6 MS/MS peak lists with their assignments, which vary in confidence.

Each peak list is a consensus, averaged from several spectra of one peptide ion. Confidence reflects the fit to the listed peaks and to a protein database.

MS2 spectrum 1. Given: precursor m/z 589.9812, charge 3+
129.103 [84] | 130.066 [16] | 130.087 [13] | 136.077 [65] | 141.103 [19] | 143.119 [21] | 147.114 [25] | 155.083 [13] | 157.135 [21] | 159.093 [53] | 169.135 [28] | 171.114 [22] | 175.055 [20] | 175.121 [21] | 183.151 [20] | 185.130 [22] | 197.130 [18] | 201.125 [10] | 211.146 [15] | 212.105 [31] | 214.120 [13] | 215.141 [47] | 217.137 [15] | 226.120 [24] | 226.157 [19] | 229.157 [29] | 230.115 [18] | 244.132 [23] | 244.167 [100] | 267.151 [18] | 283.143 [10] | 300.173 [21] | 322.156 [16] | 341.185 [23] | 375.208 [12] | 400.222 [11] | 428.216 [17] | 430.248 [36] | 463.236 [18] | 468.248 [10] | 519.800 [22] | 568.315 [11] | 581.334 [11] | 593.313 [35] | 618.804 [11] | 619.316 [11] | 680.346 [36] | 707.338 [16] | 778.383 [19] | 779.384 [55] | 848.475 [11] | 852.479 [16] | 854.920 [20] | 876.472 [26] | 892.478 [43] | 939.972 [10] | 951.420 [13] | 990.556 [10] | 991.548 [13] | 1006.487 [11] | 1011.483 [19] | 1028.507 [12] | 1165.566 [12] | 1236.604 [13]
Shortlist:
1) MKYSLGPVLWYWPK (secure)
Assignments: [(244.17, "y2"), (129.10, "y1-H2O"), (136.08, "Imm-Y"), (159.09, "Imm-W"), (892.48, "y6"), (430.25, "y3"), (680.35, "b6"), (593.31, "y4"), (876.47, "b8"), (147.11, "y1"), (226.16, "y2-H2O"), (463.24, "int(LWY)"), (130.09, "y1-NH3"), (991.55, "y7"), (848.48, "a8")]

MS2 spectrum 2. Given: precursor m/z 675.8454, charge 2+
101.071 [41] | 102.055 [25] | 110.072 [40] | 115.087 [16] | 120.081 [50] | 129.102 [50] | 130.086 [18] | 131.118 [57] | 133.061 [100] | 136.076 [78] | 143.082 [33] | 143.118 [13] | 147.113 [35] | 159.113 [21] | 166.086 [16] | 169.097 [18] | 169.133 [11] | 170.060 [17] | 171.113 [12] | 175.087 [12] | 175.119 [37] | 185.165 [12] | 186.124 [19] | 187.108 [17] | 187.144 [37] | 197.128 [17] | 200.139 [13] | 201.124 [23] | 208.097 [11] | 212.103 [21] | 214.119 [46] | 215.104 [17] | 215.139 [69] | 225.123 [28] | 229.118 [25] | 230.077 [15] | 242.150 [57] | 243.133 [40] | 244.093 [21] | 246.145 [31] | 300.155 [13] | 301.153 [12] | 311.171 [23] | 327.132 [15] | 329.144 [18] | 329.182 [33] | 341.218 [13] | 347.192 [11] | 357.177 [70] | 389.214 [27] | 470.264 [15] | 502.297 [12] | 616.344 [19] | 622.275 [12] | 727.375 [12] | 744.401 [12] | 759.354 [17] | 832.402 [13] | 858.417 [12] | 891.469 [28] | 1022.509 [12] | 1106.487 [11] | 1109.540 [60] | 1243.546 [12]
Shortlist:
1) LQSMFQNLGGQK (secure)
Assignments: [(1109.54, "y10"), (242.15, "b2"), (120.08, "Imm-F"), (129.10, "y1-H2O"), (101.07, "Imm-Q"), (147.11, "y1"), (329.18, "b3"), (891.47, "y8"), (225.12, "b2-NH3"), (389.21, "y4"), (311.17, "b3-H2O"), (616.34, "y6"), (130.09, "y1-NH3"), (1022.51, "y9"), (744.40, "y7"), (727.38, "y7-NH3"), (502.30, "y5")]

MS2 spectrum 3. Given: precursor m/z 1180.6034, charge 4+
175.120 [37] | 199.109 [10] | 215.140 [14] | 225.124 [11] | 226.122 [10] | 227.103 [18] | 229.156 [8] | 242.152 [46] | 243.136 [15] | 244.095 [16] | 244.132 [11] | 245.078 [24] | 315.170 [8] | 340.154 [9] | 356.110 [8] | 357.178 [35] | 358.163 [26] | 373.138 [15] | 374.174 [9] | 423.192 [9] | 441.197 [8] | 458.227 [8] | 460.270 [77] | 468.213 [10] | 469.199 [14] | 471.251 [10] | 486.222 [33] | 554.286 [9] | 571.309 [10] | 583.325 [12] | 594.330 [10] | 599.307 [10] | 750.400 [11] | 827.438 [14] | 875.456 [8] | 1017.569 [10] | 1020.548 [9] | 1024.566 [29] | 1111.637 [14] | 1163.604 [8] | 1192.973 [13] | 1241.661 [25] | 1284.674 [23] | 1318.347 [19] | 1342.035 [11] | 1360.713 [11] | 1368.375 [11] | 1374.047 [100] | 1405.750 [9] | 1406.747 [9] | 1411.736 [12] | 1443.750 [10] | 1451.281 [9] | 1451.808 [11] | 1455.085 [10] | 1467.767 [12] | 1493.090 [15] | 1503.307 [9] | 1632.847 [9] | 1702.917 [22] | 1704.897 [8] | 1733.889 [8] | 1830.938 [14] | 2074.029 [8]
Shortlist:
1) LQDELPATEFSMWIRPLQAELSDN(deam)TLALYAPNRFVLDWVR (favoured)
2) LQDELPATEFSMWIRPLQAELSDNTLALYAPN(deam)RFVLDWVR (outside chance)
Same sequence; the site is what is uncertain.
Assignments (best match): [(460.27, "y3"), (242.15, "b2"), (175.12, "y1"), (357.18, "b3"), (486.22, "b4"), (358.16, "int(DEL)"), (1241.66, "y31^3"), (245.08, "int(DE)"), (1284.67, "y32^3"), (1702.92, "y14-NH3"), (1318.35, "y33^3"), (244.10, "int(QD)"), (373.14, "int(QDE)"), (243.14, "int(EL)"), (215.14, "int(TL)"), (469.20, "b4-NH3"), (1342.04, "y34^3"), (225.12, "b2-NH3"), (594.33, "y9-NH3^2"), (468.21, "b4-H2O"), (599.31, "b5"), (1455.09, "y37^3"), (571.31, "a5"), (340.15, "b3-NH3"), (1163.60, "y29^3"), (458.23, "a4")]

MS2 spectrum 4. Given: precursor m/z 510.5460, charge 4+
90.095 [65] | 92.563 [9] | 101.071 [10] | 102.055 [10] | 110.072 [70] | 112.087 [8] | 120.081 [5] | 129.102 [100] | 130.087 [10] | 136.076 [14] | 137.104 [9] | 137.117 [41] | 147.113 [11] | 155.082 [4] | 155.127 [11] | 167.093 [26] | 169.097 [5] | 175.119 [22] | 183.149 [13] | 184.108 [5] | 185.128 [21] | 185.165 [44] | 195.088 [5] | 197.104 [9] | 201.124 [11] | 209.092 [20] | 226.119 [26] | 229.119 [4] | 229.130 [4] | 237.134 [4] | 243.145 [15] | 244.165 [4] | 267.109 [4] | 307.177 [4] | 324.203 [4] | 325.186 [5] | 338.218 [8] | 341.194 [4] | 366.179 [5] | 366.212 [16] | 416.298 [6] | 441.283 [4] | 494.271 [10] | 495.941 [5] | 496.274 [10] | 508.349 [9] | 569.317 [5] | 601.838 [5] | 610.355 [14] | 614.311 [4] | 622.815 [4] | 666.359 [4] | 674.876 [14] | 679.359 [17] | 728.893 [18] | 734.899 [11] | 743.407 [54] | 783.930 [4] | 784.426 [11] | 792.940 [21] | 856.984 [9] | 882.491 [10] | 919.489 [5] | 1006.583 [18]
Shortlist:
1) LVNKVHEGRPHIQDRIK (secure)
Assignments: [(129.10, "y1-H2O"), (110.07, "Imm-H"), (743.41, "y12^2"), (185.17, "a2"), (792.94, "y13^2"), (1006.58, "y8"), (674.88, "y11^2"), (610.36, "y10^2"), (147.11, "y1"), (784.43, "y13-NH3^2"), (734.90, "y12-NH3^2"), (494.27, "int(KVHE)"), (101.07, "Imm-Q"), (130.09, "y1-NH3"), (102.06, "Imm-E"), (856.98, "y14^2"), (112.09, "Imm-R-NH3"), (416.30, "y3"), (495.94, "y12^3"), (366.18, "int(VHE)"), (601.84, "y10-NH3^2"), (666.36, "y11-NH3^2"), (783.93, "y13-H2O^2"), (441.28, "int(VNKV)")]

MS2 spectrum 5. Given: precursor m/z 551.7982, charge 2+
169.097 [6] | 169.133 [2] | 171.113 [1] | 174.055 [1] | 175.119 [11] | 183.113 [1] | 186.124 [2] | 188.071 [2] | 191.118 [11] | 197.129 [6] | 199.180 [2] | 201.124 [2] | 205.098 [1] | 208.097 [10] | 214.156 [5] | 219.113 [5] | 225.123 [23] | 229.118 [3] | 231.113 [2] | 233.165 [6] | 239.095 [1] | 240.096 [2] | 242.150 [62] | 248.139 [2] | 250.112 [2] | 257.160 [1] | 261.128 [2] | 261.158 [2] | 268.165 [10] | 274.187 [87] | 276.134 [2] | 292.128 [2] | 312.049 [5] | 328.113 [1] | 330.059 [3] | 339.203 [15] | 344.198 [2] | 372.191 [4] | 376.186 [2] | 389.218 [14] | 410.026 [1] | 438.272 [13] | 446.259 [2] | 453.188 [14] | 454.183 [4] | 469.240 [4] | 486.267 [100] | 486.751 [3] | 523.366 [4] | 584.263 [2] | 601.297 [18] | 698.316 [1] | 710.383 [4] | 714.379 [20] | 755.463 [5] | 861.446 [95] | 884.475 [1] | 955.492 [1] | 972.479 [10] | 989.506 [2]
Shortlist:
1) LQFIDPDVR (secure)
Assignments: [(486.27, "y4"), (861.45, "y7"), (274.19, "y2"), (242.15, "b2"), (225.12, "b2-NH3"), (714.38, "b6"), (601.30, "y5"), (389.22, "b3"), (175.12, "y1"), (972.48, "y8-NH3"), (233.17, "int(FI-CO)"), (214.16, "a2"), (372.19, "b3-NH3"), (469.24, "y4-NH3"), (229.12, "int(ID)"), (248.14, "int(QF-CO)"), (989.51, "y8"), (201.12, "int(ID-CO)"), (276.13, "int(QF)"), (584.26, "y5-NH3"), (261.16, "int(FI)"), (376.19, "int(FID)"), (257.16, "y2-NH3"), (328.11, "int(DPD)")]

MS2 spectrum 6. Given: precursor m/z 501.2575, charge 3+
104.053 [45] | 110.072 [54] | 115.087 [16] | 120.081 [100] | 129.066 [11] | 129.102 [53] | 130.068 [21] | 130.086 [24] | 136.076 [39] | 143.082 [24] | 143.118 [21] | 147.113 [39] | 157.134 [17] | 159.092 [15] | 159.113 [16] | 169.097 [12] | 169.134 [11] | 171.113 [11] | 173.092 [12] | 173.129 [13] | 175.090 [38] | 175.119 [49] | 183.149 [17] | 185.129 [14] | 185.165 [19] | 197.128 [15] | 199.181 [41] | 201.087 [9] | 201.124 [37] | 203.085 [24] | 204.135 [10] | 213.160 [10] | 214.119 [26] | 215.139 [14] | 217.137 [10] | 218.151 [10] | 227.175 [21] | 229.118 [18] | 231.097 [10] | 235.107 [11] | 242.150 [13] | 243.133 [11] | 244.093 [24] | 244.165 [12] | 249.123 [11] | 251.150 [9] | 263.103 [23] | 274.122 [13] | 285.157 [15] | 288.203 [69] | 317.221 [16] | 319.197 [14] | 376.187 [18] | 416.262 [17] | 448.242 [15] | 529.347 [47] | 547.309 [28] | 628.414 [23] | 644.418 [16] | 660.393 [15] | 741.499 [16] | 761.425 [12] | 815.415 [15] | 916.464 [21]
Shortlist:
1) MAAAAAVTGHFADIR (probable)
Assignments: [(120.08, "Imm-F"), (288.20, "y2"), (110.07, "Imm-H"), (175.12, "y1"), (104.05, "Imm-M"), (175.09, "a2"), (214.12, "int(AAA)"), (203.09, "b2"), (916.46, "y8"), (815.42, "y7"), (285.16, "int(AAAA)"), (242.15, "int(AAV)"), (274.12, "b3")]

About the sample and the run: Material from Escherichia coli was analysed. Which fragmentation method? HCD.